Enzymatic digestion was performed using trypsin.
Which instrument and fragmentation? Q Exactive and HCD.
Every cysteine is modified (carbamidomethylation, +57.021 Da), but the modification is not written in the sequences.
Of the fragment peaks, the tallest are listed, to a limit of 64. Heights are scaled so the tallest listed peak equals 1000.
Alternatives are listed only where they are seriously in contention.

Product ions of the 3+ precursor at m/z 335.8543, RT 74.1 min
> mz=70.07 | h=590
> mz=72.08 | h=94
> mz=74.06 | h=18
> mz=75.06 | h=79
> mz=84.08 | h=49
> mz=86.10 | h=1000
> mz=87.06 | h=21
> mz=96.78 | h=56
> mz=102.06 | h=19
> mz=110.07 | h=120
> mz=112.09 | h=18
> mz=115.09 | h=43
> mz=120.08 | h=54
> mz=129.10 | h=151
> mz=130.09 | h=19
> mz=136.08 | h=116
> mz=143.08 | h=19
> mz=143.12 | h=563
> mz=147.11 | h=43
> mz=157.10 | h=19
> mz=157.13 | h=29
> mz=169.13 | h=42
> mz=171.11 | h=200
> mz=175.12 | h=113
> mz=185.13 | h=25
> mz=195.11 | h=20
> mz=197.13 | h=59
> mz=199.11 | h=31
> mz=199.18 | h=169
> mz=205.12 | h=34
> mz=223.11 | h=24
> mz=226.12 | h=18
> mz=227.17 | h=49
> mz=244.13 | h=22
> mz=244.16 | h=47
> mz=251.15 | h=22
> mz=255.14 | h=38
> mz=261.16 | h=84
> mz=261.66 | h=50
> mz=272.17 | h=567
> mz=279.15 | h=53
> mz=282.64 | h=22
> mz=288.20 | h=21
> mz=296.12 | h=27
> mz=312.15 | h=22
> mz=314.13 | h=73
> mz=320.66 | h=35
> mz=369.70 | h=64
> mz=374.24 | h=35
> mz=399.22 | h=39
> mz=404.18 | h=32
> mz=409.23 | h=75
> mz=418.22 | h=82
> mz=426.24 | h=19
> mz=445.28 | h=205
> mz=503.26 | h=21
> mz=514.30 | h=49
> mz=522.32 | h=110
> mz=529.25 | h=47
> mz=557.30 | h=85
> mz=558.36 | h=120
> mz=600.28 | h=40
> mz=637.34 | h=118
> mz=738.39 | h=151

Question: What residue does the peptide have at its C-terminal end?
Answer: Arginine, written R.

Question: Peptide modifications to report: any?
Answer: No, nothing to report.

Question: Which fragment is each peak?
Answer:
Imm-P: 70.07
Imm-T: 74.06
Imm-L/I: 86.10
Imm-H: 110.07
Imm-R-NH3: 112.09
a2: 143.12
b2: 171.11
y1: 175.12
int PT: 199.11
y3 2+: 205.12
int IH: 251.15
y2-NH3: 255.14
y4 2+: 261.66
y2: 272.17
y7 3+: 279.15
int PTD-H2O: 296.12
int PTD: 314.13
y6 2+: 369.70
y3: 409.23
y7 2+: 418.22
y4: 522.32
y5: 637.34
y6: 738.39

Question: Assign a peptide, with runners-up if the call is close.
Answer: GIPTDIHPR [high]